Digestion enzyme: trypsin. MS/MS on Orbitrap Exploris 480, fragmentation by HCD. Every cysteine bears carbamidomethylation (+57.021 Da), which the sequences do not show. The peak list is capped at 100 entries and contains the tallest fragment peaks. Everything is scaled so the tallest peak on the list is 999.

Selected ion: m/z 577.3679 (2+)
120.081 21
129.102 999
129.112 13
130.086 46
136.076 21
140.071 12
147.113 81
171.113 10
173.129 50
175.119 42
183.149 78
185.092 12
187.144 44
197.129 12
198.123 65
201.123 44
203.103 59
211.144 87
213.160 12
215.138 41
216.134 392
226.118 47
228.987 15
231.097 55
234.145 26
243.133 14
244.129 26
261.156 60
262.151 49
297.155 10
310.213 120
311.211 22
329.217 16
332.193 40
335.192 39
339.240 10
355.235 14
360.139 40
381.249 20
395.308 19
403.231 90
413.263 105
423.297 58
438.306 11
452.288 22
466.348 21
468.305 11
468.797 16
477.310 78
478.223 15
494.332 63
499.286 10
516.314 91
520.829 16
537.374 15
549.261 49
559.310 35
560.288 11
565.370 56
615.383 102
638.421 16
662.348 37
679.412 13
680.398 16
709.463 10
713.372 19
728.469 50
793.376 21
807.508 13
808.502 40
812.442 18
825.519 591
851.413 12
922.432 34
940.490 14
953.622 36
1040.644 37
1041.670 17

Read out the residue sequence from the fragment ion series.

A neutral mass of 1152.721 Da follows from the precursor at m/z 577.3679 with charge 2+.

For the y series, read from the C-terminus and start from water plus a proton (19.018):
y1 147.113: +128.095 = K
y2 261.156: +114.043 = N
y3 332.193: +71.037 = A
y4 403.231: +71.038 = A
y5 516.314: +113.083 = L/I
y6 615.383: +99.069 = V
y7 728.469: +113.086 = L/I
y8 825.519: +97.050 = P
y9 953.622: +128.103 = K
y10 1040.644: +87.022 = S
Difference between MH+ and the last y ion: 113.08 = L/I

Starting from a proton (1.007), the b series reads from the N-terminus:
b2 201.123: +200.116 = a gap that may be L/I + S, or T + V (this step gives no order)
b3 329.217: +128.094 = K
b? 638.421: +309.204 = a stretch that the mass alone does not identify

The peptide ISKPIVIAANK is the match, with a theoretical mass of 1152.723 Da. Note that the steps do not separate L from I.

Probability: 99%
Identified fragments: y(1)-H2O (129.102), y(1)-NH3 (130.086), y(1) (147.113), a(2) (173.129), b(2) (201.123), y(2)-NH3 (244.129), y(2) (261.156), int(PIV) (310.213), b(3)-H2O (311.211), b(3) (329.217), y(3) (332.193), int(KPI) (339.240), int(VIAA) (355.235), y(4) (403.231), y(8)^2+ (413.263), int(PIVI) (423.297), int(KPIV) (438.306), y(9)-NH3^2+ (468.797), y(9)^2+ (477.310), int(PIVIA) (494.332), y(5)-NH3 (499.286), y(5) (516.314), y(10)^2+ (520.829), int(PIVIAA) (565.370), y(6) (615.383), b(6) (638.421), y(7) (728.469), y(8)-NH3 (808.502), y(8) (825.519), y(9) (953.622), y(10) (1040.644)